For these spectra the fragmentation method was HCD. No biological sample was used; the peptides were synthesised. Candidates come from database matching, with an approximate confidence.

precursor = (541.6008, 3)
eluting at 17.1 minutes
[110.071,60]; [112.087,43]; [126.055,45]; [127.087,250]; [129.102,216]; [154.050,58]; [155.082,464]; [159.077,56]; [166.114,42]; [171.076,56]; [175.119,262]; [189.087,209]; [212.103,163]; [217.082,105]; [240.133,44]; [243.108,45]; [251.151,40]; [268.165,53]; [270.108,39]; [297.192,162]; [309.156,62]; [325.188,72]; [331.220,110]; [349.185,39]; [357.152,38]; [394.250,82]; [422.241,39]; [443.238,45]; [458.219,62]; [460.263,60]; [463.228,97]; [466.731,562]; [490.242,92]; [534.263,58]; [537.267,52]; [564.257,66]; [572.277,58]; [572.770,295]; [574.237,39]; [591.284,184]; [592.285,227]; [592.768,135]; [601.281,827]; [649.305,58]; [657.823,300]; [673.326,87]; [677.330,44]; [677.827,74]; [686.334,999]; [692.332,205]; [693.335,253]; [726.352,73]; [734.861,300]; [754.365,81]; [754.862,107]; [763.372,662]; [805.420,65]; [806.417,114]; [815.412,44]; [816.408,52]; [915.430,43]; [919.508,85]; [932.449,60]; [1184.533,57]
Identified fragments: 175.119 is y1 | 331.220 is y2 | 166.114 is y2^2 | 460.263 is y3 | 932.449 is y7 | 466.731 is y7^2 | 572.770 is y9^2 | 601.281 is y10^2 | 657.823 is y11^2 | 686.334 is y12^2 | 734.861 is y13^2 | 490.242 is y13^3 | 763.372 is y14^2 | 155.082 is b2 | 309.156 is b4 | 422.241 is b5 | 443.238 is y3-17 | 572.277 is y4-17 | 458.219 is y7-17^2 | 564.257 is y9-17^2 | 1184.533 is y10-17 | 592.768 is y10-17^2 | 649.305 is y11-17^2 | 677.330 is y12-18^2 | 677.827 is y12-17^2 | 726.352 is y13-17^2 | 754.365 is y14-18^2 | 754.862 is y14-17^2 | 673.326 is b8-18 | 915.430 is b10-18 | 127.087 is a2 | 212.103 is int. GPG | 243.108 is int. NQ | 268.165 is int. PGL | 270.108 is int. GPD | 325.188 is int. GPGL | 537.267 is int. PGLGPD | 112.087 is imm R-17
Match: PGPGLGPDNQTEERR - 99%
PTMs: none | Calculated monoisotopic mass: 1621.7808 Da | Error: -0.2 ppm | Share of listed intensity explained: 72%
Probable second peptide in the scan: SENNQKLLTGANSSR, 3+, precursor 540.28. Ions: 217.082 is b2 | 349.185 is y3 | 463.228 is y4 | 534.263 is y5 | 591.284 is y6 | 692.332 is y7 | 805.420 is y8